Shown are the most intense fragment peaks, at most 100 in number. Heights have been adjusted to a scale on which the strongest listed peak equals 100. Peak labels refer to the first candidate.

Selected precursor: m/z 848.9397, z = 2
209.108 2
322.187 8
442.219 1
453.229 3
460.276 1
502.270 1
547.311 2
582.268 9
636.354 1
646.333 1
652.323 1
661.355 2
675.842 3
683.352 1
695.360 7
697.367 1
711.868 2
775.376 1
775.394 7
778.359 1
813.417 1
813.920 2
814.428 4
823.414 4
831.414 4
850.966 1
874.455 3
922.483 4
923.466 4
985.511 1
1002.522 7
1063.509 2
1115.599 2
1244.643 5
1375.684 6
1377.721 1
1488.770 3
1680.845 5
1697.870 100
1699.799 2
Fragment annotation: 547.311 y5, 661.355 y7, 775.394 y8, 874.455 y9, 1002.522 y10, 1115.599 y11, 1244.643 y12, 1375.684 y13, 1488.770 y14, 813.417 y15++, 322.187 b3, 453.229 b4, 582.268 b5, 695.360 b6, 823.414 b7, 922.483 b8, 675.842 b13++, 813.920 y15++ isotope
Top candidate: AHLMEIQVNGGTVAEK
Assignment confidence: 0.99
PTMs: none
Formula: C72H121N21O24S
Mass error: +2.0 ppm
Intensity explained: 36%
Protein match: Large ribosomal subunit protein uL3 (RPL3, P39023)
Residues: 178-193
Organism: Homo sapiens
Neutral mass: 1695.865 Da

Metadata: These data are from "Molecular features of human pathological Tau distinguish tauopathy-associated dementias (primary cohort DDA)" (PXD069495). Sample source (organism): Homo sapiens. Sample conditions: material: cerebral cortex; clinical group: Alzheimer disease; extract: sarkosyl-insoluble fraction. Protease: trypsin. The data come from timsTOF Pro.